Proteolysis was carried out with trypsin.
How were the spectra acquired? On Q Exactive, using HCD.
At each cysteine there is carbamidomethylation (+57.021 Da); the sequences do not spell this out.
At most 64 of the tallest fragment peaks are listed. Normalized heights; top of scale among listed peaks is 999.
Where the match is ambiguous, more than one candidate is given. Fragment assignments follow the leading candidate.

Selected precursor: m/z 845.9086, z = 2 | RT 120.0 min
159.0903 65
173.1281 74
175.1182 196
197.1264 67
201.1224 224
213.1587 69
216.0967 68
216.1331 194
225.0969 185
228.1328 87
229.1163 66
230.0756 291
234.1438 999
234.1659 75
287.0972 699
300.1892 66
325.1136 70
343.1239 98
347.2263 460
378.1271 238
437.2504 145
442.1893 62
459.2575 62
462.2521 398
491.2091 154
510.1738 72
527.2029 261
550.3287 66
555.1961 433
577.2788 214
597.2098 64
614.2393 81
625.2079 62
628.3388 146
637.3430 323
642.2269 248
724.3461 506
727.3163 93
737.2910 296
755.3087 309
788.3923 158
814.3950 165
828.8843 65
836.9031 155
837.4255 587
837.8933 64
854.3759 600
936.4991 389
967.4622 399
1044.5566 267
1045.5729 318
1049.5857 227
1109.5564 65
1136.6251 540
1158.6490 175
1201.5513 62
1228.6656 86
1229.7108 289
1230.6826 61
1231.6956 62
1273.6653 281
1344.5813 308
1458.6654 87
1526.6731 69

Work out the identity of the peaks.
y2: 234.1438
y3: 347.2263
y4: 462.2521
y5: 577.2788
y10: 1136.6251
y11: 1273.6653
y11²⁺: 637.3430
y14²⁺: 788.3923
b2: 230.0756
b3: 287.0972
b5: 555.1961
b12: 1344.5813
y2-H2O: 216.1331
y11-H2O²⁺: 628.3388
b14-H2O: 1526.6731
a5: 527.2029
precursor-H2O²⁺: 836.9031
int. LS-CO: 173.1281
int. LS: 201.1224
int. LV: 213.1587
int. DL: 229.1163

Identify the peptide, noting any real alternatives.
1. DNGMHALVIYDDLSK 0.99

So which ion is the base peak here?
Assignment for m/z 234.1438: y2, i.e. the last 2 residues (SK), charge 1+.

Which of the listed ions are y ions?
y2, y3, y4, y5, y10, y11 and y14.

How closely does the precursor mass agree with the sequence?
Taking 845.9089 as the calculated m/z, the error equals -0.3 ppm.